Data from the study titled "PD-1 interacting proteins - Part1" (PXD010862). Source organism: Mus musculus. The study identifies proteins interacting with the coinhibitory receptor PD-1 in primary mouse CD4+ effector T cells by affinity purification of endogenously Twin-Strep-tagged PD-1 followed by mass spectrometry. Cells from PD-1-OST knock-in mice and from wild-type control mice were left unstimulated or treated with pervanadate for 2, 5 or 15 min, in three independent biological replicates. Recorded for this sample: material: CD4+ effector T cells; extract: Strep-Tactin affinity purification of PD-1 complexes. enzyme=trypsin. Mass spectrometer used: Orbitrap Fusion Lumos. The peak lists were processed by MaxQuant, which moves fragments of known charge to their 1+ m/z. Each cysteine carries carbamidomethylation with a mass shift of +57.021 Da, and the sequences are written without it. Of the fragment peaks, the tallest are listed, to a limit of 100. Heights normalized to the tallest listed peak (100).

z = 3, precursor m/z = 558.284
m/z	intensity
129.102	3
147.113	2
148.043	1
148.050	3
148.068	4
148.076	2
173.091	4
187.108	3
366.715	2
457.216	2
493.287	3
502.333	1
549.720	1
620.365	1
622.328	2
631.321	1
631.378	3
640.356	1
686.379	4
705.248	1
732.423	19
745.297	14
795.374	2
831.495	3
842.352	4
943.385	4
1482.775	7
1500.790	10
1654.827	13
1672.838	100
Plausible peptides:
1) GDEKEEGPVTEQVKK (99%)
Modifications: none
Formula: C70H117N19O28
Calculated monoisotopic mass: 1671.8315 Da
Matched intensity: 80%
Bond coverage: 10 of 14
From protein: Ataxin-2-like protein (Atxn2l, Q7TQH0)
Location: 645-659
Protein's organism: Mus musculus
Precursor neutral mass: 1671.830 Da
Stretches of unproven order: G1-D2, Q12-K14
Marked peaks:
129.102,y1-H2O
147.113,y1
366.715,y6^2+
493.287,y9^2+
502.333,y4
622.328,y11^2+
631.378,y5
686.379,y12^2+
732.423,y6
745.297,b7
831.495,y7
842.352,b8
1482.775,y13-H2O
1500.790,y13
1672.838,precursor